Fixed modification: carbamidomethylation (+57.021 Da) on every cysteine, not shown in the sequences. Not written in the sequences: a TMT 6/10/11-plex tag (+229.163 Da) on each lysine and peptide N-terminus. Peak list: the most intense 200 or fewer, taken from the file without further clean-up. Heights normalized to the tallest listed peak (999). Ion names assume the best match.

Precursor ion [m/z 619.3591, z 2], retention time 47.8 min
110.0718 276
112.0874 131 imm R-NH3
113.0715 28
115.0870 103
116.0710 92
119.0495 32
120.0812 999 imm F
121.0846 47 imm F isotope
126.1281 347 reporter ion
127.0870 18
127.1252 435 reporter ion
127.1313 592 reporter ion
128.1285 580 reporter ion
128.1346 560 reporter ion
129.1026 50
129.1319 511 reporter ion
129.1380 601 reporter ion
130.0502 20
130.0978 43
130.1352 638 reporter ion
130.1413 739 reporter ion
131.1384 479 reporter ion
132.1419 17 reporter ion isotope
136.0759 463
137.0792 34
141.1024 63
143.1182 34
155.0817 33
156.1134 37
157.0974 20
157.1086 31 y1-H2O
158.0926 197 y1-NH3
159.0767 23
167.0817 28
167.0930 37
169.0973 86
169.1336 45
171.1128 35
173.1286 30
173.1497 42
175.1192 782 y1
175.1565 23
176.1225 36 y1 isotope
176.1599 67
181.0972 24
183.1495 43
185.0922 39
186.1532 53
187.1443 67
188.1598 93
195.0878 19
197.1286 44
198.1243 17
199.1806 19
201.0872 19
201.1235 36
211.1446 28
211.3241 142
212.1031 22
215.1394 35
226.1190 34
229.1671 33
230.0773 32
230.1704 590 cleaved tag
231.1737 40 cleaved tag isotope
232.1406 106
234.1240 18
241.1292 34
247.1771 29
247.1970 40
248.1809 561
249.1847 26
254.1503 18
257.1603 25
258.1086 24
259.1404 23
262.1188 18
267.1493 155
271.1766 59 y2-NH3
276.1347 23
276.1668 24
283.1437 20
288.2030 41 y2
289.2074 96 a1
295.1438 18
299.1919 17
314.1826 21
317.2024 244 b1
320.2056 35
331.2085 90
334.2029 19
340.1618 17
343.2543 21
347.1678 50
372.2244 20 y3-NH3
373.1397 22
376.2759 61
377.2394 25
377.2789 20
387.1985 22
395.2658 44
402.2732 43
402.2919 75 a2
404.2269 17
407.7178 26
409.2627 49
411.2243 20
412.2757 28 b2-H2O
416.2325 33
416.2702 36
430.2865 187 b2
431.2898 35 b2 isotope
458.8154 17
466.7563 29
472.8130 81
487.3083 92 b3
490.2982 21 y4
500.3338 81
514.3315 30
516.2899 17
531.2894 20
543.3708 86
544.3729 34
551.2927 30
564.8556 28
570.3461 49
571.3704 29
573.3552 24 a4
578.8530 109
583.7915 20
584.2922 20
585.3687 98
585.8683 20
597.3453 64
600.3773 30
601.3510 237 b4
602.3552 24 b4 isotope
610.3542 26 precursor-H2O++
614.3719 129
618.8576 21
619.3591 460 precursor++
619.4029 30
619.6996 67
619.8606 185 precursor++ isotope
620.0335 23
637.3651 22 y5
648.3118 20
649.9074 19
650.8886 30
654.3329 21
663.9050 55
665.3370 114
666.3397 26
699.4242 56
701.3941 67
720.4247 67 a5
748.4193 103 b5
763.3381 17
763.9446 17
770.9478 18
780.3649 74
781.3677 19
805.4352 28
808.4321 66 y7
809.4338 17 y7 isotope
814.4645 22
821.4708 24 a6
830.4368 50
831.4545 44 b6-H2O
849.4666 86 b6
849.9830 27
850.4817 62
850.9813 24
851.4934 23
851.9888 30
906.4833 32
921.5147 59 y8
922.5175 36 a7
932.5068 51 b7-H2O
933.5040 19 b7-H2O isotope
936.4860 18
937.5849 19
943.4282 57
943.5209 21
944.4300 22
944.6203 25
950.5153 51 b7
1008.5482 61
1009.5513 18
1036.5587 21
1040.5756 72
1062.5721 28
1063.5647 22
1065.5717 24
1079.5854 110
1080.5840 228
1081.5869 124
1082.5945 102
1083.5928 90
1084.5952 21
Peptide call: SLGNFTTIR
Conf.: 0.99
PTMs: only the fixed ones | Chemical formula: C52[13C]4H93N14[15N]O16 | Theoretical neutral mass: 1236.7029 Da | Bond coverage: 8 of 8 | From protein: Cysteine--tRNA ligase (cysS, Q31MM7) | Species: Synechococcus elongatus | Residues the ladder does not order: none

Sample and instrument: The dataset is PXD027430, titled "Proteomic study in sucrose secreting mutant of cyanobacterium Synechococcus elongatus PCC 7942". The sample originates from Synechococcus elongatus PCC 7942 = FACHB-805. Digestion was done with trypsin. Data acquired on Q Exactive HF.